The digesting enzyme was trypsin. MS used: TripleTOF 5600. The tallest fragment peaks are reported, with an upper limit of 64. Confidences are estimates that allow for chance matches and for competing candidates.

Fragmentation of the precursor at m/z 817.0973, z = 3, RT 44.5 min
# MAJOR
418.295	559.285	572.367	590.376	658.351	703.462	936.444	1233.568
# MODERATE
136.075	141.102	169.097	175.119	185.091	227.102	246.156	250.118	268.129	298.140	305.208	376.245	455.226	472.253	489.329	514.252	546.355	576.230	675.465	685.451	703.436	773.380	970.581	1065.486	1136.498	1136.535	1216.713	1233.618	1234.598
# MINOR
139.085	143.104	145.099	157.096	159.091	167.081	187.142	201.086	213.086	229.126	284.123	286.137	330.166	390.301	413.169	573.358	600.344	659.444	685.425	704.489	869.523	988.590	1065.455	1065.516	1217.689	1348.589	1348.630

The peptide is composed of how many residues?
The peptide has 20 residues.

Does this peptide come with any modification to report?
Yes. The peptide carries the following: an iTRAQ 8-plex tag on the N-terminus.

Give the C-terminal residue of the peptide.
Arginine, i.e. R.

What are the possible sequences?
[iTRAQ8plex]-LATLPSTLDPAEYDVSPEAR - firm, 99%

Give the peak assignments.
703.46	b(4)
1233.57	y(11)
658.35	y(6)
590.38	b(3)
936.44	y(8)
418.30	b(1)
572.37	b(3)-H2O
559.29	y(5)
773.38	y(7)
489.33	b(2)
298.14	int(PAE)
685.45	b(4)-H2O
246.16	y(2)
472.25	y(4)
169.10	int(PA)
1065.49	y(9)
514.25	int(PSTLD)
1216.71	b(9)
141.10	int(PA-CO)
175.12	y(1)
1136.54	y(10)
455.23	y(4)-NH3
576.23	int(PAEYD)
136.08	immonium Y
970.58	b(7)-H2O
185.09	int(PS)
227.10	int(PE)
284.12	int(DPA)
167.08	int(PS-H2O)
413.17	int(DPAE)
390.30	a(1)
229.13	y(2)-NH3
213.09	int(DP)
988.59	b(7)
869.52	b(6)-H2O
157.10	int(PS-CO)
330.17	int(TLD)
201.09	int(AE)
1348.59	y(12)

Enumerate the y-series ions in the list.
y1, y2, y4, y5, y6, y7, y8, y9, y10, y11 and y12.

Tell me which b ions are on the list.
b1, b2, b3, b4, b7 and b9.

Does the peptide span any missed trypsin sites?
None.